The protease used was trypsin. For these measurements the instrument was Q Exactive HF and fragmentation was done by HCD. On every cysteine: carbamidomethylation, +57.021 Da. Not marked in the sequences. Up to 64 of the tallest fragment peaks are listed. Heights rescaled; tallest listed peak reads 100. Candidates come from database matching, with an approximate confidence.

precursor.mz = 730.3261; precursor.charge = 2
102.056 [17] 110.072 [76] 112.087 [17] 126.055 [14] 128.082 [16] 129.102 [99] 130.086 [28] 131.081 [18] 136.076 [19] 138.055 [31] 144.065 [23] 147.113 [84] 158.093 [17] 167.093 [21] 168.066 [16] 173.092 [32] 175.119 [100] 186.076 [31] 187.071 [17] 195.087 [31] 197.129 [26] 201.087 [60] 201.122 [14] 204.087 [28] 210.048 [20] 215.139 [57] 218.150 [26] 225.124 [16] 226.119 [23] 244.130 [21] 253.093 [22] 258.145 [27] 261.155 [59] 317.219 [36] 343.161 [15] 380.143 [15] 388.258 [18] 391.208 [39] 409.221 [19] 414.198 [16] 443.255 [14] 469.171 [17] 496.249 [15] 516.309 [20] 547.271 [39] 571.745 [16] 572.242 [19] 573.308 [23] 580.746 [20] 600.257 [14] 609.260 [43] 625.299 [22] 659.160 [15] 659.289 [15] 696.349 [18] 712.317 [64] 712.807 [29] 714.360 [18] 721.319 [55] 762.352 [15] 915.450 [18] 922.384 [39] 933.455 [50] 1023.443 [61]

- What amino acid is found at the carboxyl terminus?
  It is arginine (R).

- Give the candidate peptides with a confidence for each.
  EIGHTCHESYAR
Reliability: firm, 99%

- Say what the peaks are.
  102.056 -> a1; 110.072 -> imm H; 112.087 -> imm R-NH3; 136.076 -> imm Y; 158.093 -> y1-NH3; 175.119 -> y1; 215.139 -> a2; 225.124 -> b2-H2O; 380.143 -> int. ESY; 391.208 -> y3-H2O; 409.221 -> y3; 496.249 -> y4; 571.745 -> y9-H2O++; 572.242 -> y9-NH3++; 580.746 -> y9++; 600.257 -> y10-H2O++; 609.260 -> y10++; 625.299 -> y5; 721.319 -> precursor-H2O++; 762.352 -> y6; 922.384 -> y7; 1023.443 -> y8

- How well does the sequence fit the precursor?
  Referenced to the computed m/z of 730.3228, the error is +4.5 ppm.

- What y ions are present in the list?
  y1, y3, y4, y5, y6, y7, y8, y9 and y10.